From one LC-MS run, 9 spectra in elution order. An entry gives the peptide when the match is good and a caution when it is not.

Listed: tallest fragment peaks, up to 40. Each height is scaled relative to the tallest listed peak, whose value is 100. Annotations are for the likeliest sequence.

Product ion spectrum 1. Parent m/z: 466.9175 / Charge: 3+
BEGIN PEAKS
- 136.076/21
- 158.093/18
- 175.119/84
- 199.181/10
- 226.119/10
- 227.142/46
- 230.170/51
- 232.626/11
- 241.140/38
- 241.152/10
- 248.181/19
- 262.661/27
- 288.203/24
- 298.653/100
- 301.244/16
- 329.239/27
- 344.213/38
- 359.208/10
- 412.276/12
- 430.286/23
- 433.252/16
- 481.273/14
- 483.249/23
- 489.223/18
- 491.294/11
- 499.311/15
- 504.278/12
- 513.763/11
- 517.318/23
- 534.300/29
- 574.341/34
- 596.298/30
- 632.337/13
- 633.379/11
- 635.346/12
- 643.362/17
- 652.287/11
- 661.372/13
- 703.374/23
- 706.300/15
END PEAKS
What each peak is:
ion	m/z
b3(2+)	298.653
y1	175.119
cleaved tag	230.170
b2(2+)	241.140
b1	344.213
b3	596.298
y2	288.203
y6	703.374
y1-NH3	158.093
b2	481.273
y5	632.337
y4	504.278
b2-NH3(2+)	232.626
Proposed sequence: [+229.1629]-NHDVAQSEIR via the M+1 peak
Confidence: very high, 99%
Cleavages seen: 8 of 9
Taxon: Homo sapiens
Order taken from the database: S7-E8

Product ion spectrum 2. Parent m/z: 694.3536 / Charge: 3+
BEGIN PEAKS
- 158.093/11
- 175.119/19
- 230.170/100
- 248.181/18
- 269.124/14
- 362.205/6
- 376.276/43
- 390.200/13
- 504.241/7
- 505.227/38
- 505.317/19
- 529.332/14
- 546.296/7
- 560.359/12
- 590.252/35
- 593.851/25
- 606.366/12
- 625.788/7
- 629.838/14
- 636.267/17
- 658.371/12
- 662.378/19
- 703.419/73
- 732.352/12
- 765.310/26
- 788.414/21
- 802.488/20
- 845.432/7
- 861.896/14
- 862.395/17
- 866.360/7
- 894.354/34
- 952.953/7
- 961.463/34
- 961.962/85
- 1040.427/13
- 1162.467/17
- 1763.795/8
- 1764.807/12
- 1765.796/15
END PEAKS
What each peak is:
ion	m/z
cleaved tag	230.170
y4	703.419
y1	376.276
b2	505.227
b7(2+)	590.252
b5	894.354
b4	765.310
y8(2+)	593.851
y11(2+)	788.414
y5	802.488
y2	505.317
b3	636.267
b7-NH3	1162.467
y7(2+)	529.332
b1	390.200
y3	606.366
y9(2+)	658.371
a5	866.360
a1	362.205
Proposed sequence: [+229.1629]-C[+57.0215]DMEEERVVPTEK[+229.1629] via the M+1 peak
Confidence: very high, 99%
Cleavages seen: 12 of 12
Taxon: Homo sapiens
Order taken from the database: none

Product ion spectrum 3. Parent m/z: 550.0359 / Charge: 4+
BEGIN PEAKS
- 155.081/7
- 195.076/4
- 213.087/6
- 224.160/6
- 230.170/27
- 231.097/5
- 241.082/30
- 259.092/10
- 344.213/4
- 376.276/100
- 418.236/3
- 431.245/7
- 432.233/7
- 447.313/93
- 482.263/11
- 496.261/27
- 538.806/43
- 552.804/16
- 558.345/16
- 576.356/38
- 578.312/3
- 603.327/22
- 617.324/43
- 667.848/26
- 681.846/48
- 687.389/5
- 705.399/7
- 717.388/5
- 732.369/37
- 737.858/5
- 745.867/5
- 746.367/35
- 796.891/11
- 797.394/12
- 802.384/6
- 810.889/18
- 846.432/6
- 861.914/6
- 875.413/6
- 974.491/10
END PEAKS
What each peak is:
ion	m/z
y1	376.276
y2	447.313
b9(2+)	681.846
b8(2+)	617.324
y3	576.356
b10(2+)	746.367
int(EE-H2O)	241.082
b6(2+)	496.261
cleaved tag	230.170
b11(2+)	810.889
b7(2+)	552.804
y3-H2O	558.345
int(EE)	259.092
b6-NH3	974.491
b2	431.245
y4	705.399
b5(2+)	432.233
b12(2+)	875.413
y2(2+)	224.160
b5-NH3	846.432
b10-NH3(2+)	737.858
b4-NH3	717.388
y4-H2O	687.389
int(EE-CO)	231.097
b1	344.213
b3	578.312
Proposed sequence: [+229.1629]-NSFREQLEEEEEAK[+229.1629] via the M+1 peak
Confidence: very high, 99%
Cleavages seen: 12 of 13
Taxon: Homo sapiens
Order taken from the database: R4-E5

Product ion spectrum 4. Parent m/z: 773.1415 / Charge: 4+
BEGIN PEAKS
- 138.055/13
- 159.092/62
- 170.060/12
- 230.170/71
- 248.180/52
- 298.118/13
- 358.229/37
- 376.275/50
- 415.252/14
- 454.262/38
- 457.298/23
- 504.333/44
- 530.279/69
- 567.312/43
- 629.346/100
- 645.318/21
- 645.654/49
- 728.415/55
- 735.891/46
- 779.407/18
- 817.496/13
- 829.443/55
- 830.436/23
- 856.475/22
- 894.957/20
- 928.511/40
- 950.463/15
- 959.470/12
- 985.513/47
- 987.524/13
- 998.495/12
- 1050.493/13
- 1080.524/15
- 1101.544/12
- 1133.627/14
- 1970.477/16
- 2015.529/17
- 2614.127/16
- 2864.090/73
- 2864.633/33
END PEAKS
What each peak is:
ion	m/z
b4	629.346
cleaved tag	230.170
b3	530.279
immonium W	159.092
b5	728.415
y1	376.275
b7	985.513
y11(2+)	735.891
y2	504.333
b6	856.475
y12(2+)	779.407
b2	415.252
y7	987.524
Proposed sequence: [+229.1629]-GQDVVQEWQETSPTREEPAGEQK[+229.1629] via the M+3 peak
Confidence: high, 95%
Cleavages seen: 11 of 22
Taxon: Homo sapiens
Order taken from the database: G1-Q2, W8-T11, P13-E16, E17-E21

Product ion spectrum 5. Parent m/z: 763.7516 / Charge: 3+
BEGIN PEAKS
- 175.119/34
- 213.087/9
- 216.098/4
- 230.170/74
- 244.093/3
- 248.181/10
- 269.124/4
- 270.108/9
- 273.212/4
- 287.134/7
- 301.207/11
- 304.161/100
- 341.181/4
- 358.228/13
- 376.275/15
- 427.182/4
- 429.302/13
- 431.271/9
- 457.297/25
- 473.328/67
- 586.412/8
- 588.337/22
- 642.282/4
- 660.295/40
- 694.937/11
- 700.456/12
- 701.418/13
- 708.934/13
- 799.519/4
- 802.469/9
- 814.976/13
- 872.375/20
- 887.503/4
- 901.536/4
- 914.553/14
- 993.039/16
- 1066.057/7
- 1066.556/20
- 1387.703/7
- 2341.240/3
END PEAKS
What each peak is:
ion	m/z
y2	304.161
cleaved tag	230.170
y6	660.295
y1	175.119
b3	457.297
b4	588.337
y8	872.375
b16(2+)	993.039
b12(2+)	814.976
b5	701.418
b2	358.228
a3	429.302
b10(2+)	708.934
b1	301.207
int(PD)	213.087
b6	802.469
int(PDG)	270.108
y11	1387.703
y2-NH3	287.134
b7	901.536
a1	273.212
y6-H2O	642.282
Proposed sequence: [+229.1629]-AGVMLTVGTK[+229.1629]PDGSPDER via the M+1 peak
Confidence: very high, 99%
Cleavages seen: 11 of 17
Taxon: Homo sapiens
Order taken from the database: G8-K10, P11-D12, G13-D16

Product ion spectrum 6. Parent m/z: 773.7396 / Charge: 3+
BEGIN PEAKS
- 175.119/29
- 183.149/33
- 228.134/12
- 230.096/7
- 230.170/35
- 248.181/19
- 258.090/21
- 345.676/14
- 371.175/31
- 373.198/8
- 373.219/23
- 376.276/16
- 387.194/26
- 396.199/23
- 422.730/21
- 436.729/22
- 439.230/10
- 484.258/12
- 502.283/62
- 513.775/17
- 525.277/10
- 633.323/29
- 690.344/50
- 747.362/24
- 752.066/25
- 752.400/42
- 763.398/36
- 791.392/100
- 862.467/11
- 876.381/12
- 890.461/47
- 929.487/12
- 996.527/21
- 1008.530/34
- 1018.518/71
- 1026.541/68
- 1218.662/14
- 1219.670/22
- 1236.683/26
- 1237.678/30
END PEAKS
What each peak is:
ion	m/z
b6	791.392
b8	1018.518
y9-CH4SO	1026.541
b3	502.283
b5	690.344
b7	890.461
prec-CH4SO(3+) isotope	752.400
a6	763.398
cleaved tag	230.170
int(IPC[+57.0215])	371.175
y11-CH4SO isotope	1237.678
b4	633.323
y1	175.119
y11-CH4SO	1236.683
prec-CH4SO(3+)	752.066
y3	373.219
int(IPC[+57.0215]L)	484.258
y8-CH4SO	929.487
a7	862.467
Proposed sequence: [+229.1629]-GSQMGTVQPIPC[+57.0215]LLSM[+15.9949]PTR via the M+1 peak
Confidence: moderate, 75%
Competing matches: [+229.1629]-GSQMGTVQP[+15.9949]IPC[+57.0215]LLSMPTR via the M+1 peak [very low, 5%]; [+229.1629]-GSQMGTVQPIP[+15.9949]C[+57.0215]LLSMPTR via the M+1 peak [very low, 5%]
Taxon: Homo sapiens

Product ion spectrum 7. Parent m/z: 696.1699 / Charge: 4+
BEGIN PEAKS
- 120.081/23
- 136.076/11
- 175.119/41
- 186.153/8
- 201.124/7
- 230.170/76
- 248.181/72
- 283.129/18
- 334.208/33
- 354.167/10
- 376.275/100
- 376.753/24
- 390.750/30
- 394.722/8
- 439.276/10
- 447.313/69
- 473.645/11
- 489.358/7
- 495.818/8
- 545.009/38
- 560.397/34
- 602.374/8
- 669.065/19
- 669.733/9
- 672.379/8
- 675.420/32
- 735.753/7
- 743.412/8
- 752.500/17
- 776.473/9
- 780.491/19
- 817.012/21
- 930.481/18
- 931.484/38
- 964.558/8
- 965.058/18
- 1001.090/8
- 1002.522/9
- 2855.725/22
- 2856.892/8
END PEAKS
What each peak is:
ion	m/z
y1	376.275
cleaved tag	230.170
y2	447.313
b11(3+)	545.009
y3	560.397
b4(2+)	334.208
y4	675.420
b5(2+)	390.750
b11(2+)	817.012
b15(3+)	669.065
b5	780.491
a5	752.500
b9(3+)	473.645
b6(2+)	439.276
y5	776.473
y15(2+)	1001.090
b7(2+)	495.818
b13(3+)	602.374
Proposed sequence: [+229.1629]-RSPPIPLAK[+229.1629]VDATAETDLAK[+229.1629] via the M+1 peak
Confidence: very high, 99%
Cleavages seen: 12 of 19
Taxon: Homo sapiens
Order taken from the database: R1-P4, A8-K9, V10-D11, A12-T13, A14-E15

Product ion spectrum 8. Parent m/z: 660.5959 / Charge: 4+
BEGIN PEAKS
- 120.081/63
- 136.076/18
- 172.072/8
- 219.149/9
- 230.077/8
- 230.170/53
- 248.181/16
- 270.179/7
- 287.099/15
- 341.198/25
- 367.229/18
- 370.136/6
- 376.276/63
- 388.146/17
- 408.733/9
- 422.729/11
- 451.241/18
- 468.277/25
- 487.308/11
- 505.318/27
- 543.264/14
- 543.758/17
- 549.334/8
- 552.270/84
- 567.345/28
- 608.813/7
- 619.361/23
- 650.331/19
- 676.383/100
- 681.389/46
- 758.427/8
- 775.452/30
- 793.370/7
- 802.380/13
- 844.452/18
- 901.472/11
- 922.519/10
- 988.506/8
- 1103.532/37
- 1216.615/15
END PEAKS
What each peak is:
ion	m/z
y4	676.383
b8(2+)	552.270
immonium F	120.081
y1	376.276
cleaved tag	230.170
b4	681.389
b8	1103.532
y5	775.452
b3	567.345
y2	505.318
b4(2+)	341.198
b2	468.277
y3	619.361
b10-H2O(2+)	650.331
b5	844.452
immonium Y	136.076
b6(2+)	451.241
b1	367.229
b8-NH3(2+)	543.758
int(GGGD)	287.099
b9	1216.615
b8-H2O(2+)	543.264
b14(2+)	802.380
b5(2+)	422.729
y2-H2O	487.308
b6	901.472
y6	922.519
int(GGD)	230.077
y5-NH3	758.427
b3-H2O	549.334
int(GN)	172.072
b7	988.506
b9(2+)	608.813
b14-H2O(2+)	793.370
Proposed sequence: [+229.1629]-HTVNYGSDLTGGGDLFVGNEK[+229.1629] via the M+1 peak
Confidence: very high, 99%
Cleavages seen: 16 of 20
Taxon: Homo sapiens
Order taken from the database: T10-D14

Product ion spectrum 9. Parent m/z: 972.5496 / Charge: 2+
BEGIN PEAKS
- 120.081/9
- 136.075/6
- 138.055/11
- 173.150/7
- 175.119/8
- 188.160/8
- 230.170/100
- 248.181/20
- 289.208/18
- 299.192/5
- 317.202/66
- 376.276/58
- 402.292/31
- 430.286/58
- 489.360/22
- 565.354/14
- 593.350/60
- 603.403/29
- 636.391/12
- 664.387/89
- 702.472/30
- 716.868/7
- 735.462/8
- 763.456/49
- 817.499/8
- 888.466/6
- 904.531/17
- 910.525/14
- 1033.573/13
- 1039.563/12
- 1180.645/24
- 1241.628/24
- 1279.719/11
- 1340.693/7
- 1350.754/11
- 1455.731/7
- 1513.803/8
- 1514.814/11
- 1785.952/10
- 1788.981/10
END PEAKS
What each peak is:
ion	m/z
cleaved tag	230.170
b4	664.387
b1	317.202
b3	593.350
y1	376.276
b2	430.286
b5	763.456
a2	402.292
y4	702.472
y3	603.403
y8	1180.645
b9	1241.628
y2	489.360
a1	289.208
y6	904.531
a3	565.354
b6	910.525
y7	1033.573
a4	636.391
b7	1039.563
y9	1279.719
y11 isotope	1514.814
y10	1350.754
immonium F	120.081
y5	817.499
y11	1513.803
a5	735.462
b10	1340.693
immonium Y	136.075
Proposed sequence: [+229.1629]-SIYAVFESDVNLK[+229.1629] via the M+1 peak
Confidence: very high, 99%
Cleavages seen: 12 of 12
Taxon: Homo sapiens
Order taken from the database: none

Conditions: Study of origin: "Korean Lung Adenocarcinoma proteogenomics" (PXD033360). The origin of the sample is Homo sapiens. Conditions of this sample: material: lung tissue; clinical group: never-smoker lung adenocarcinoma without EGFR or ALK alteration; extract: tryptic peptides, high-pH reversed-phase fraction, global proteome; fraction: 9. The protease here was trypsin. Run on Q Exactive, fragmented with HCD.